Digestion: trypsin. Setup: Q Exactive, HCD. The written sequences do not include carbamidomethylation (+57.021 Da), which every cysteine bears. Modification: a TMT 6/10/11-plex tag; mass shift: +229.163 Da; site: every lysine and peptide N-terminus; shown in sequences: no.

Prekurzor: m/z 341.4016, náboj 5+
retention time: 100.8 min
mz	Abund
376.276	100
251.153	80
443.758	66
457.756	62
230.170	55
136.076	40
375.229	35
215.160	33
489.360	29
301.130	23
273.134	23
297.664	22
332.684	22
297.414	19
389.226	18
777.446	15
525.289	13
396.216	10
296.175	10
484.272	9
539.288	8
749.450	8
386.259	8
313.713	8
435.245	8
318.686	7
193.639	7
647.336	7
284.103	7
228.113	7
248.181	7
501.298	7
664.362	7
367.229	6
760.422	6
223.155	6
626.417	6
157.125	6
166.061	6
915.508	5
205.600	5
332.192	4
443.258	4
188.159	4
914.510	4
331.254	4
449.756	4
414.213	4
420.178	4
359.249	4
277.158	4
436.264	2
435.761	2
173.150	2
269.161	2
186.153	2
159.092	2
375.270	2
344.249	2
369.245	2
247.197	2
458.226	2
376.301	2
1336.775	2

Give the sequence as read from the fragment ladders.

The 5+ precursor at m/z 341.4016 corresponds to a neutral mass of 1701.972 Da.

y ladder (C-terminus first), start = water + proton (19.018):
y1 376.276: +357.258 = K(+229.16)
y2 489.360: +113.084 = L/I
y3 626.417: +137.057 = H
From the end of the y ladder to the whole peptide (MH+): 1076.56 = a gap, left open

b series, reading in from the N-terminus, initial value a proton (1.007):
b2 501.298: +500.291 = maybe D + R, after taking off the terminal +229.16; order not shown
b3 664.362: +163.064 = Y
b4 777.446: +113.084 = L/I
b5 914.510: +137.064 = H

Joining the ladders at b 914.510 and y 626.417: 163.06 = Y

Together the steps give [gap 500.291]YLHYHLK, with each open stretch written as its mass. Any L could be I.

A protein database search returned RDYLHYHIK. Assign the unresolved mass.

500.291 Da is (tmt)-RD, whose residues add up to 500.291.
Peptide mass: 1701.972 Da (calculated).

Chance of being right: 0.99
Peak assignments: imm Y 136.076 | b1 2+ 193.639 | intact tag 230.170 | b2 2+ 251.153 | internal HY-CO 273.134 | internal HY 301.130 | y3 2+ 313.713 | b3 2+ 332.684 | y1-NH3 359.249 | y1 376.276 | b4 2+ 389.226 | internal YLH 414.213 | b5 2+ 457.756 | b2-NH3 484.272 | y2 489.360 | b2 501.298 | b6 2+ 539.288 | y3 626.417 | b3-NH3 647.336 | b3 664.362 | a4 749.450 | b4-NH3 760.422 | b4 777.446 | b5 914.510